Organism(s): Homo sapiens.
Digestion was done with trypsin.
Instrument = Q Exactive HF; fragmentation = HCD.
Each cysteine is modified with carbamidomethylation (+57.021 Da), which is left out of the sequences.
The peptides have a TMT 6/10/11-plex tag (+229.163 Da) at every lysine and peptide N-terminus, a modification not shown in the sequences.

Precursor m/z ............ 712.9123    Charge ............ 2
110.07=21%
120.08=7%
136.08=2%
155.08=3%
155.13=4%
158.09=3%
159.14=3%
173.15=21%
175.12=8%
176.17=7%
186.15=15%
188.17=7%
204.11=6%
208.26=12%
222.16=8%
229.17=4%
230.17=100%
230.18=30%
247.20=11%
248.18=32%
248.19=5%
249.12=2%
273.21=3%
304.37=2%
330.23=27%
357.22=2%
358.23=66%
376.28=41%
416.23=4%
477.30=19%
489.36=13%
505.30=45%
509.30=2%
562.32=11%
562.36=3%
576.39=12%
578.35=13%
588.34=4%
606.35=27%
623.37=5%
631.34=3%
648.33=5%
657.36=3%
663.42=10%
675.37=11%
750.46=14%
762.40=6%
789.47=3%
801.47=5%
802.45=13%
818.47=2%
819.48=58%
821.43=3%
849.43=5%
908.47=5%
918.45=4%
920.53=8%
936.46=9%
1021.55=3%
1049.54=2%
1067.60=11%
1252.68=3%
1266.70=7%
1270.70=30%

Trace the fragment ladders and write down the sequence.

Given a precursor m/z of 712.9123 and a charge of 2+, the neutral mass equals 1423.810 Da.

The y ions, taken from the C-terminus, build up from water plus a proton (19.018):
y1 376.28: +357.26 = K(+229.16)
y2 489.36: +113.08 = L/I
y3 576.39: +87.03 = S
y4 663.42: +87.03 = S
y5 750.46: +87.04 = S
y6 819.48: +69.02 = S(-18.01)
y7 920.53: +101.05 = T
y8 1067.60: +147.07 = F
From the last y ion to the intact peptide (MH+): 357.22 = Q with the terminal +229.16

b series, reading in from the N-terminus, initial value a proton (1.007):
b1 358.23: +357.22 = Q with the terminal +229.16
b2 505.30: +147.07 = F
b3 606.35: +101.05 = T
b4 675.37: +69.02 = S(-18.01)
b5 762.40: +87.03 = S
b6 849.43: +87.03 = S
b7 936.46: +87.03 = S
b8 1049.54: +113.08 = L/I
Spacing between the final b ion and MH+ minus water: 357.27 = K(+229.16)

The peptide in the match is QFTS[-18.0106]SSSIK, at 1423.808 Da by calculation. The mass differences alone cannot distinguish L from I.

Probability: 0.90
Annotation: 120.08: immonium F, 230.17: tag ion, 249.12: int. FT, 330.23: a1, 358.23: b1, 376.28: y1, 477.30: a2, 489.36: y2, 505.30: b2, 576.39: y3, 578.35: a3, 588.34: b3-H2O, 606.35: b3, 657.36: b4-H2O, 663.42: y4, 675.37: b4, 750.46: y5, 762.40: b5, 801.47: y6-H2O, 802.45: y6-NH3, 819.48: y6, 821.43: a6, 849.43: b6, 908.47: a7, 918.45: b7-H2O, 920.53: y7, 936.46: b7, 1021.55: a8, 1049.54: b8, 1067.60: y8